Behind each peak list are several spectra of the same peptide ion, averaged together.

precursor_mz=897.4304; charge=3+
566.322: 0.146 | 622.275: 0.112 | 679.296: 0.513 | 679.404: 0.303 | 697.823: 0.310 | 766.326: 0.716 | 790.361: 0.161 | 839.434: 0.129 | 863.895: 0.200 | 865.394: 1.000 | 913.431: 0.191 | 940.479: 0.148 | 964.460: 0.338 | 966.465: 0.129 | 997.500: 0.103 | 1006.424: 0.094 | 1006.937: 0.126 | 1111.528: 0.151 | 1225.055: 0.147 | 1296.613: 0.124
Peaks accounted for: 566.32 = b6 | 622.28 = y5 | 679.30 = y6 | 679.40 = b7 | 697.82 = y13++ | 766.33 = y7 | 839.43 = b8 | 865.39 = y8 | 940.48 = b9 | 964.46 = y9 | 997.50 = b10 | 1006.42 = y19++ | 1006.94 = y19++ 13C | 1111.53 = y10 | 1225.06 = y23++ | 1296.61 = b13
Hits: {"AAVPLNLC(cam)TGPSDPADFVVSGSWSDK": 0.99}
Modified residues: carbamidomethylation on C8
Molecular formula: C118H180N30O40S
Monoisotopic mass: 2689.2694 Da
Explained intensity: 87%

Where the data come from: Organism(s): Zea mays. Fragmentation technique: CID.